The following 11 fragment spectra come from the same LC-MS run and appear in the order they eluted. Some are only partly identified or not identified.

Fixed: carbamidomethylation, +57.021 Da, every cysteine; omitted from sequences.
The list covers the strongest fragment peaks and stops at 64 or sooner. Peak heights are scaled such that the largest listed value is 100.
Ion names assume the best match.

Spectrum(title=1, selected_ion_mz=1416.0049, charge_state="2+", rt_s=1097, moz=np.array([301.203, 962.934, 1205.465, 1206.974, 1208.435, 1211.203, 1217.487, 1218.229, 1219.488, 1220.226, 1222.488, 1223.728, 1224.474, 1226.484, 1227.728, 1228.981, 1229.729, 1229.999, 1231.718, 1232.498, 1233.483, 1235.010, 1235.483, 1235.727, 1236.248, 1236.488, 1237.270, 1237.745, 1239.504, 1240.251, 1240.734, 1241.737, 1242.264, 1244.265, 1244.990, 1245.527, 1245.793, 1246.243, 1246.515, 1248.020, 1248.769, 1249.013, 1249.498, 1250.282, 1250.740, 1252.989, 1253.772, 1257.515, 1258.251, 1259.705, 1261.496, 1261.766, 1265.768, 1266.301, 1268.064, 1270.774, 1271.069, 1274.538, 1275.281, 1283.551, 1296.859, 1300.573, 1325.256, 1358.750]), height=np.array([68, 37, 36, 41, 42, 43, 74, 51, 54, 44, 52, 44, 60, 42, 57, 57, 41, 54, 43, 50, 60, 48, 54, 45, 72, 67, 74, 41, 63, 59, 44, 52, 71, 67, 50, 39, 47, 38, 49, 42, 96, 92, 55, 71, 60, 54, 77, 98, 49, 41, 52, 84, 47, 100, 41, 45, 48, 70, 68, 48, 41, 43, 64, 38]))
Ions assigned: none
Top hit: unidentified

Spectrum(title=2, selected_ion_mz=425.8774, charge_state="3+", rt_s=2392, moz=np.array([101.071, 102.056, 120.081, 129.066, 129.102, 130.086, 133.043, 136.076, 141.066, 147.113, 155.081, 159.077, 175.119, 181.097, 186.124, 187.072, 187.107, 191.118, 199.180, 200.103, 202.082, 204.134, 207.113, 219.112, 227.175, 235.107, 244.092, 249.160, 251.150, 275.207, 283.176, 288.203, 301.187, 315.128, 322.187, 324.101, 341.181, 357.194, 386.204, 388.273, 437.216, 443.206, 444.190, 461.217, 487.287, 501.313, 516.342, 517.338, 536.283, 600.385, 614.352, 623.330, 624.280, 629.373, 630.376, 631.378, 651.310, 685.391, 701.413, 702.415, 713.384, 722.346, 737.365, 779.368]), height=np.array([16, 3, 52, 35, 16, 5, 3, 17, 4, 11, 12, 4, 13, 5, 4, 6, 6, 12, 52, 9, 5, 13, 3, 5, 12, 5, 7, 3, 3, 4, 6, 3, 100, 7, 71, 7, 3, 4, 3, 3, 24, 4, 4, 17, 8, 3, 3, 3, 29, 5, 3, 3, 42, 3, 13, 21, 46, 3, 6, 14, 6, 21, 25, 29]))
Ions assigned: {"imm(E)": 102.056, "imm(F)": 120.081, "y1-H2O": 129.102, "y1-NH3": 130.086, "y1": 147.113, "y3-NH3++": 187.107, "b2": 202.082, "y2": 275.207, "y6++": 357.194, "y4": 487.287, "y6": 713.384}
Top hit: SNVDFPEPDKK (65%)
Likely interfering peptide: AGADVDFR (2+, m/z 425.71): b2 129.066, y1 175.119, b3 200.103, b4 315.128, y2 322.187, y3 437.216, y4 536.283, y5 651.310, y6 722.346, y7 779.368

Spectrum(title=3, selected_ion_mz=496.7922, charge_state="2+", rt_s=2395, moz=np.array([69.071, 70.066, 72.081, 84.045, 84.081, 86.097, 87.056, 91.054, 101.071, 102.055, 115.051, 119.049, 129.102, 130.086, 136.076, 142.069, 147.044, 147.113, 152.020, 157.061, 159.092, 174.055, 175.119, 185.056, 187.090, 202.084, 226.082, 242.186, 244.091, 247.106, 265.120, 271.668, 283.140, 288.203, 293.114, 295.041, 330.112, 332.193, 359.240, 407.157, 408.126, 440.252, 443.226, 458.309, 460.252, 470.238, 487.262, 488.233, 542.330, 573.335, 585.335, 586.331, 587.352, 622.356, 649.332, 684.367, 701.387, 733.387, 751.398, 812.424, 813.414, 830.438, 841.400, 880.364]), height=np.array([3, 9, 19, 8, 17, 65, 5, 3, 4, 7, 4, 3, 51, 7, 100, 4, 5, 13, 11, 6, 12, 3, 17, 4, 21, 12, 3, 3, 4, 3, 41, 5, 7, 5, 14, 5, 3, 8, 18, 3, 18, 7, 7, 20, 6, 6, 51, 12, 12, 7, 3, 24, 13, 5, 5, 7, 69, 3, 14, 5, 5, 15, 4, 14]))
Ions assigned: {"imm(V)": 72.081, "imm(E-H2O)": 84.045, "imm(K-NH3)": 84.081, "imm(L/I)": 86.097, "imm(E)": 102.055, "y1-H2O": 129.102, "y1-NH3": 130.086, "y1": 147.113, "b2": 242.186, "y8++": 440.252, "y6": 622.356, "y7-H2O": 733.387, "y7": 751.398}
Top hit: LKEAGFTVK (75%)
Likely interfering peptide: YENEVALR (2+, m/z 497.25): y1 175.119, y2 288.203, b2 293.114, y3 359.240, b3 407.157, y4 458.309, y5 587.352, y7 830.438

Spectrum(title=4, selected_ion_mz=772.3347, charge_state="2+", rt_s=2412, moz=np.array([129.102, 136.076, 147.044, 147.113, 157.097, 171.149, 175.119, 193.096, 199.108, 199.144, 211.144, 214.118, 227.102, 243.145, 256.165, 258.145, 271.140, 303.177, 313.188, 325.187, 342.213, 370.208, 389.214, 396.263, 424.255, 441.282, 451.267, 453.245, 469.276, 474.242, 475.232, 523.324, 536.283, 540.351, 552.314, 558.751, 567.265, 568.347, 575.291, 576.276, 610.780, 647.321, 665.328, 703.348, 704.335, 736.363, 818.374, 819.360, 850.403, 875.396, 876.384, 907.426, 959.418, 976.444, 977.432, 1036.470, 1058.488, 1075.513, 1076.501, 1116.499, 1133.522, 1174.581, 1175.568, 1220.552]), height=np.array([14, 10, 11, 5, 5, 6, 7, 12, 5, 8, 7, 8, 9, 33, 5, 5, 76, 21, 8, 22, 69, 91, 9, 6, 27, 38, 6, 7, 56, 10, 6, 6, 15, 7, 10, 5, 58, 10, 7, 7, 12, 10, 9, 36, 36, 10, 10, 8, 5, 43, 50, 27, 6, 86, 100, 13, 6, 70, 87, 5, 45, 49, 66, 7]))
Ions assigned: none
Top hit: unassigned
A peptide near this m/z would explain some peaks: VGGGVVVTGDGATGNAGR (2+, m/z 772.39): b2 157.097, y1 175.119, b3 214.118, b4 271.140, y3 303.177, b5 370.208, b6 469.276, y5 474.242, b7 568.347, y6 575.291, y8 703.348, y9 818.374, y10 875.396, y11 976.444, y12 1075.513, y13 1174.581

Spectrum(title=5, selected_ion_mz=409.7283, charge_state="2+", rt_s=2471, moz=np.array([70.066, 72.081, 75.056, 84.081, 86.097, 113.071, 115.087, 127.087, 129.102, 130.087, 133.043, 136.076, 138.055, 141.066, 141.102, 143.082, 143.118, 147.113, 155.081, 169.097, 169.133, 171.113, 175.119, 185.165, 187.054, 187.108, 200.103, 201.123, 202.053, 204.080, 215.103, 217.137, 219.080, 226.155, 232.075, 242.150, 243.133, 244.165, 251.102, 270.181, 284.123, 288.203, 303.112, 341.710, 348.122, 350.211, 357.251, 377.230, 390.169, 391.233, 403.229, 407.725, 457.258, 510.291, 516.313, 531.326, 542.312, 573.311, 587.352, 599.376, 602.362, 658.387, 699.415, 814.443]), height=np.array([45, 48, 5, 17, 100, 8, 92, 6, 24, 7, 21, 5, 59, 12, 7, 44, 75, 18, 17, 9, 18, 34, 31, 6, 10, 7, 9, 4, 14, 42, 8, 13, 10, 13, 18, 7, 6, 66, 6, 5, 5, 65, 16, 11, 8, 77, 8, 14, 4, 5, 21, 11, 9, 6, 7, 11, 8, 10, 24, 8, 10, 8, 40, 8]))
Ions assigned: none
Top hit: unassigned
A peptide near this m/z would explain some peaks: AAGIVDPAKVER (3+, m/z 409.23): b2 143.082, y1 175.119, b3 200.103, y3 403.229, y4 531.326, y5 602.362, y6 699.415, y7 814.443

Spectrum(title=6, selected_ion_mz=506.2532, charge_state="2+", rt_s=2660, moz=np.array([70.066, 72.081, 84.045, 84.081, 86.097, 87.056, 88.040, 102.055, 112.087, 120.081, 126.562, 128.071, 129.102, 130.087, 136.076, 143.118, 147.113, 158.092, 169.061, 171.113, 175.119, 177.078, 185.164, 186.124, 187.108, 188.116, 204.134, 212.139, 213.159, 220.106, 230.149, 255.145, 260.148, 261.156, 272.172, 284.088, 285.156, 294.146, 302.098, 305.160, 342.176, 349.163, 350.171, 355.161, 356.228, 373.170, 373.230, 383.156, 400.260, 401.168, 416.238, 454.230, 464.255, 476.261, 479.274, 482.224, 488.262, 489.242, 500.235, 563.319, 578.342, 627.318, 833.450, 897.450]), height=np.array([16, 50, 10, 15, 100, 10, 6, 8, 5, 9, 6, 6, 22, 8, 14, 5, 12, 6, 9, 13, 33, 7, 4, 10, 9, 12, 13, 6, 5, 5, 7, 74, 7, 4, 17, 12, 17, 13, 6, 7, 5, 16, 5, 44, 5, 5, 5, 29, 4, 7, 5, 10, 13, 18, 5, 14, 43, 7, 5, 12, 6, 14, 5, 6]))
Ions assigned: none
Top hit: unassigned

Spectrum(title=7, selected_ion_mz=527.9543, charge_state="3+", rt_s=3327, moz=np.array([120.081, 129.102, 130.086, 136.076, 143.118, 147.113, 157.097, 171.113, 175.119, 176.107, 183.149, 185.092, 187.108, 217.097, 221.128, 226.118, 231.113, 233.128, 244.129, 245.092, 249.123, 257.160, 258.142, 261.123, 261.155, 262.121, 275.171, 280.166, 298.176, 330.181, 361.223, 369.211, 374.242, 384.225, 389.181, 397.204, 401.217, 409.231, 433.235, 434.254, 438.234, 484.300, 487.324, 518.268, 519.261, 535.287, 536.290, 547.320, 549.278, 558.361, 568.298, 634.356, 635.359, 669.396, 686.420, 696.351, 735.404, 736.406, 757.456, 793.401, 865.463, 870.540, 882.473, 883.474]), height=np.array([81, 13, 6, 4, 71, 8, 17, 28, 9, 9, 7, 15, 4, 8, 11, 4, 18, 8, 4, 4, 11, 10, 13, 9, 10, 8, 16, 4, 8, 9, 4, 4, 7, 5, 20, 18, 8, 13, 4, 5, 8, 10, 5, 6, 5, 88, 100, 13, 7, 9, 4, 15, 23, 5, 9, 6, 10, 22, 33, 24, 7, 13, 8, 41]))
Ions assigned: none
Top hit: no confident match
A peptide near this m/z would explain some peaks: AVFTVPYQK (2+, m/z 526.79): y1 147.113, b2 171.113, y2 275.171, y3 438.234, y4 535.287, y5 634.356, y6 735.404, y7 882.473

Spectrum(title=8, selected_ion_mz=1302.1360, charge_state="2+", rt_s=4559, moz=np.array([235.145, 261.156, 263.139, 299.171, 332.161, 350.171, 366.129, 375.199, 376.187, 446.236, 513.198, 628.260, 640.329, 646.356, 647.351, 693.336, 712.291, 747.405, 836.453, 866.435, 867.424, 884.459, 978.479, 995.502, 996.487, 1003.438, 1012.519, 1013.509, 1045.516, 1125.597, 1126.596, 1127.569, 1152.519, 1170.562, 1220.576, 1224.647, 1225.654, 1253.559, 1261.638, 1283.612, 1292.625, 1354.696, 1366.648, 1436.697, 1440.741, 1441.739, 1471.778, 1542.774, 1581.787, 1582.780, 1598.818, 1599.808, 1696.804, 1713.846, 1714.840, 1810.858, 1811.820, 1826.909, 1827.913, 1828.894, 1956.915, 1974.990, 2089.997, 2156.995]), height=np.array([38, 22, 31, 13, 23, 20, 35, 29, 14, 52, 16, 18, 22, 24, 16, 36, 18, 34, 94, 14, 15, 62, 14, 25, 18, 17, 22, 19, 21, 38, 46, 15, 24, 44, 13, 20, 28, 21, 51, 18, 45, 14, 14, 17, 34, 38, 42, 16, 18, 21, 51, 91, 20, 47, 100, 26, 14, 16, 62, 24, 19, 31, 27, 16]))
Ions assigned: none
Top hit: no confident match
A peptide near this m/z would explain some peaks: YVSYDFLDGTSEVLQHTSIANNK (2+, m/z 1301.13): y2 261.156, b2 263.139, b3 350.171, y3 375.199, y4 446.236, b5 628.260, y6 646.356, y8 884.459, b8 1003.438, y9 1012.519, y10 1125.597, y13 1440.741, y15 1598.818, y16 1713.846

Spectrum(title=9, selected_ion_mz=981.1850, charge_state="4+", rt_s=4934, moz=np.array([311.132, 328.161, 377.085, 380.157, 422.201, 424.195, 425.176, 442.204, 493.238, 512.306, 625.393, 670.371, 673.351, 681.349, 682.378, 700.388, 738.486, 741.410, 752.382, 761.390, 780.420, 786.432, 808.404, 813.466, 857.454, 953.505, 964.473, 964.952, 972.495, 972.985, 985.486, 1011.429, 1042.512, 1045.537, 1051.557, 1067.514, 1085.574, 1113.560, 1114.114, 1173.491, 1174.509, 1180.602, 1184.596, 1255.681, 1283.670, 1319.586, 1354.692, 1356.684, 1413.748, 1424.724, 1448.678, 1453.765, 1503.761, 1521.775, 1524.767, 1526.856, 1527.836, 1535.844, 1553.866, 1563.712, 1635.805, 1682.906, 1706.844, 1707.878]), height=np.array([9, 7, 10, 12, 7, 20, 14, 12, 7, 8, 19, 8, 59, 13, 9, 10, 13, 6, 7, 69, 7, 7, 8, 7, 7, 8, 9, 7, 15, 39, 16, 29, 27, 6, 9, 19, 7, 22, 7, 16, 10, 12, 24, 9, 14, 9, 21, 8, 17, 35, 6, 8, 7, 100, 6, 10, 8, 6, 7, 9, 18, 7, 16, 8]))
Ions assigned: none
Top hit: unknown

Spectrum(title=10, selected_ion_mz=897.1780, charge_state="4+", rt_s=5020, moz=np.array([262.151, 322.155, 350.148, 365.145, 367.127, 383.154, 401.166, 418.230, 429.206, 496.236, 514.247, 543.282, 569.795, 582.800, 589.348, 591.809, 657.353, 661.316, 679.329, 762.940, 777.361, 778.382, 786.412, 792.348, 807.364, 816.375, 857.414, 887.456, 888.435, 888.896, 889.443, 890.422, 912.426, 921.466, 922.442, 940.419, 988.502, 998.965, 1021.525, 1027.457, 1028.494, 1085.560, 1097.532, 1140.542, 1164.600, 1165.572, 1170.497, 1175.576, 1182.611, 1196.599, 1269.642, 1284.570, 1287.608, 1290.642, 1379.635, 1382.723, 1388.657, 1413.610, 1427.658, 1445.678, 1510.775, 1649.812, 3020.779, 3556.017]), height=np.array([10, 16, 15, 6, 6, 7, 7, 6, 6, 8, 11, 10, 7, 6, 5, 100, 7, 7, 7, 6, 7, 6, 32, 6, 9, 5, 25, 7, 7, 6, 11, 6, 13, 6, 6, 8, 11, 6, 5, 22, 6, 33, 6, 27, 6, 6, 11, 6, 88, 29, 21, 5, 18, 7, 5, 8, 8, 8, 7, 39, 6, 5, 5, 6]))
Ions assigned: {"y2": 262.151, "b4-H2O": 401.166, "b5-H2O": 514.247, "y10++": 543.282, "y11-H2O++": 582.800, "y11++": 591.809, "b6-H2O": 661.316, "b6": 679.329, "y7": 786.412, "y8": 887.456, "y9": 988.502, "y10": 1085.560, "y11-H2O": 1164.600, "y11-NH3": 1165.572, "b10": 1170.497, "y11": 1182.611, "y12": 1269.642, "y13": 1382.723, "y25-NH3++": 1388.657, "y26-NH3++": 1445.678, "y14": 1510.775}
Top hit: ETTSLFNFDDLESQGDYIQLSPPTTPNLAESR (90%)
Calculated monoisotopic mass: 3584.6795 Da | Intensity explained: 53% | From protein: TonB-dependent receptor domain protein (PBR_0805, D8E0I0)

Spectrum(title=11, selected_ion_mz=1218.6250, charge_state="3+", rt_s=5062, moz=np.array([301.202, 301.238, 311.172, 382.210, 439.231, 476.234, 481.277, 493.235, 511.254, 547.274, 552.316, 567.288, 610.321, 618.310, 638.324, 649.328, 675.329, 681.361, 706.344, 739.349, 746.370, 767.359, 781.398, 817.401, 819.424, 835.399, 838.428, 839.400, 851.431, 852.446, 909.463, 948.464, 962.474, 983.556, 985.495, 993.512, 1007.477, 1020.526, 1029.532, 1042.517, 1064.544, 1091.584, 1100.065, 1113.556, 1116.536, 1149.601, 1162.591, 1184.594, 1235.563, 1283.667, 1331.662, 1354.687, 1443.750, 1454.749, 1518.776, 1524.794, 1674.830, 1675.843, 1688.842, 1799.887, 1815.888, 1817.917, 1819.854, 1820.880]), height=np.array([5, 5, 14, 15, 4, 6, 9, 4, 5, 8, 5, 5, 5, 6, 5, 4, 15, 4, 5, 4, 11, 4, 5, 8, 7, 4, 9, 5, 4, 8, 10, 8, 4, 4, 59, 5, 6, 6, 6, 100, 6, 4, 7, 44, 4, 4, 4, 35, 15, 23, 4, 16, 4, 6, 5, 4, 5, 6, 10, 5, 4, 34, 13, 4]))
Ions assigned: none
Top hit: unassigned

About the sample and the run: Taxonomy: Segatella baroniae B14. Conditions of this sample: strain: B14; material: cells; medium: M2-B. The proteins were cleaved with trypsin. MS/MS on Q Exactive HF, fragmentation by HCD.